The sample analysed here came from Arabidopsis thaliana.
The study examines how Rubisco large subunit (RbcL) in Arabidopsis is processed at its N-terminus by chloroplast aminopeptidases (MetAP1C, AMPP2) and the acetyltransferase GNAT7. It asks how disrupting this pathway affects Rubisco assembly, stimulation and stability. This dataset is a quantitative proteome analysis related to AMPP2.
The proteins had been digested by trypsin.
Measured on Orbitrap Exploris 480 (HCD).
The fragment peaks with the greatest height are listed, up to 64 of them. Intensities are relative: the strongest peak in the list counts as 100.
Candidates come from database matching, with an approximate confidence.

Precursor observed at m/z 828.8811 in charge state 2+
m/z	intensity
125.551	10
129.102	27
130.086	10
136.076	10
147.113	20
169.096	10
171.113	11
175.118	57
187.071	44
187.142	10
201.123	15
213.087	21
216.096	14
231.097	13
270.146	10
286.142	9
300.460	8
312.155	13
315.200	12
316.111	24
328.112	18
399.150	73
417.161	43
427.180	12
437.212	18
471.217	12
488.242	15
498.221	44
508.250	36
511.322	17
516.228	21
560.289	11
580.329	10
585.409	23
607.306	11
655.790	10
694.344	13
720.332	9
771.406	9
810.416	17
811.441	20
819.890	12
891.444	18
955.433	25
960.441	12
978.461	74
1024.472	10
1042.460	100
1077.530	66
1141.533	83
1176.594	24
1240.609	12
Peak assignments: {"175.118": "y1", "437.212": "y3", "508.250": "y4", "694.344": "y6", "955.433": "y8", "1042.460": "y9", "1141.533": "y10", "1240.609": "y11", "187.071": "b2", "316.111": "b3", "417.161": "b4", "516.228": "b5", "978.461": "y9-CH4SO", "1077.530": "y10-CH4SO", "1176.594": "y11-CH4SO", "399.150": "b4-H2O", "498.221": "b5-H2O", "171.113": "internal VA", "201.123": "internal TV", "213.087": "internal ET-H2O", "231.097": "internal ET"}
Suggested sequence: ADETVVSNM[Oxidation]SVAFDR
Conf.: 0.99
PTMs: oxidation on M9
Error: +0.9 ppm
Matched intensity: 67%
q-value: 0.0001
Measured neutral mass: 1655.748 Da
Order not shown by the fragments: A1-D2, N8-M9, S10-V11, F13-D14